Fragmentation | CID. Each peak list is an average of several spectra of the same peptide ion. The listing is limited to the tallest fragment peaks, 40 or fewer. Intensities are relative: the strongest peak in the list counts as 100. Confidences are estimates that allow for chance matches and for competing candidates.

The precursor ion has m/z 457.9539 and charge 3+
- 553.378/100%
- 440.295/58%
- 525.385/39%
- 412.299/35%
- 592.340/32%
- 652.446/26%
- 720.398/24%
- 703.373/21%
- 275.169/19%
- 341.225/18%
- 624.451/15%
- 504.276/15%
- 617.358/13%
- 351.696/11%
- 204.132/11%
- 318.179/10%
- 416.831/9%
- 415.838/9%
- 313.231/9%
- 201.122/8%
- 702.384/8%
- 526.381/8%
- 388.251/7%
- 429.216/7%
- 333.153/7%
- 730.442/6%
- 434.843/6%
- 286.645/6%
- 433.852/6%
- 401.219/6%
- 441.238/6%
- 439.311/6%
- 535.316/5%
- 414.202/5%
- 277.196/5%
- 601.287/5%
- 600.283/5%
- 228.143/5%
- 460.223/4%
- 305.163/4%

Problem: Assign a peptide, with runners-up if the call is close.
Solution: RALVLVQGFLAGK
Certainty: confident, 99%

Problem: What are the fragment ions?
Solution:
y2 204.132
b2 228.143
y3 275.169
b5²⁺ 277.196
a3 313.231
int(GFL) 318.179
int(QGF) 333.153
b3 341.225
y4 388.251
a4 412.299
b4 440.295
a5 525.385
a5 isotope 526.381
y5 535.316
b5 553.378
y6 592.340
a6 624.451
b6 652.446
y7-NH3 703.373
y7 720.398

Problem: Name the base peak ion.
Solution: mz=553.378; ion=b5; description=the first 5 residues (RALVL), charge 1+

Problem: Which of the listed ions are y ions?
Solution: y2, y3, y4, y5, y6 and y7.